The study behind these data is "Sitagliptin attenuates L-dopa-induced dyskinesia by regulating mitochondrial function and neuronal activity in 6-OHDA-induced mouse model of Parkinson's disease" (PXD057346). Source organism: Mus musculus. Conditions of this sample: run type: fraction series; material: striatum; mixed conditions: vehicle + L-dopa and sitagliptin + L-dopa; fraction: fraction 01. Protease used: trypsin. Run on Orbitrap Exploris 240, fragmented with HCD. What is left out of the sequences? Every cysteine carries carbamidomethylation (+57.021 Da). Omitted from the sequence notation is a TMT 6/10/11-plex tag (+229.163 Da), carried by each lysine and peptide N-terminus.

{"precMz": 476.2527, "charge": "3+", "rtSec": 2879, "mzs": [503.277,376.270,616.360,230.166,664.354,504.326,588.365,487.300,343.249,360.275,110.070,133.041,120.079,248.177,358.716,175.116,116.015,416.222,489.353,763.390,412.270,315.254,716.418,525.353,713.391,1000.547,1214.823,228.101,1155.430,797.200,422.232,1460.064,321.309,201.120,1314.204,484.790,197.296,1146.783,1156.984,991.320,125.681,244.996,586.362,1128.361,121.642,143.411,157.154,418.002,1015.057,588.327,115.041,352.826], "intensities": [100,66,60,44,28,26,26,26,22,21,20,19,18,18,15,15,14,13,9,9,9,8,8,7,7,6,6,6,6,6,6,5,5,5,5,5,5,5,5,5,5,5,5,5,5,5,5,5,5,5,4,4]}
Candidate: LCLM[+15.9949]CQK
Certainty: 99%
Alternative assignments: n/a
Protein: RING finger protein 214 (Rnf214, Q8BFU3)
Location: 622-628
Organism: Mus musculus
Measured neutral mass: 1425.736 Da
Annotation: 376.27 = y1 | 504.33 = y2 | 664.35 = y3 | 343.25 = b1 | 503.28 = b2 | 616.36 = b3 | 763.39 = b4 | 487.30 = y2-NH3 | 315.25 = a1 | 588.37 = a3 | 133.04 = imm. C(cam) | 230.17 = tag ion